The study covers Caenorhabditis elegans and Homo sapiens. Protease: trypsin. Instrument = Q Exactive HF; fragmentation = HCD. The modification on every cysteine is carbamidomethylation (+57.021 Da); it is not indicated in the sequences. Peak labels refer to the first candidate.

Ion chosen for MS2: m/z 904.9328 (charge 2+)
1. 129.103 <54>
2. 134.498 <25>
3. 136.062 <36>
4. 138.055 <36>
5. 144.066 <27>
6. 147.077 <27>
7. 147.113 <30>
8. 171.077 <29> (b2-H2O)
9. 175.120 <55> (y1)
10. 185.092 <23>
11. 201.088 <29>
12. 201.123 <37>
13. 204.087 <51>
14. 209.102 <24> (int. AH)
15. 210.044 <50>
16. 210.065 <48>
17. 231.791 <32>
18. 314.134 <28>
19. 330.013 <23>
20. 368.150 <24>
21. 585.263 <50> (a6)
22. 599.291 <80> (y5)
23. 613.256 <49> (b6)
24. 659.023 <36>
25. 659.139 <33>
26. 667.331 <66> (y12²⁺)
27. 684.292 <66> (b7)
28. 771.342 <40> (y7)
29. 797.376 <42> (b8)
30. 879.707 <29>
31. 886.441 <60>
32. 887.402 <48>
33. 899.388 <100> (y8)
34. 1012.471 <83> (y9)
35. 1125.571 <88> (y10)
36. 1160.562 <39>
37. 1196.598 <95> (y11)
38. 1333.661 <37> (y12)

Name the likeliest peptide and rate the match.
TSESAHALIQGDGETHR (confidence 0.99)

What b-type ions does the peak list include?
b6, b7 and b8.

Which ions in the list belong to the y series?
y1, y5, y7, y8, y9, y10, y11 and y12.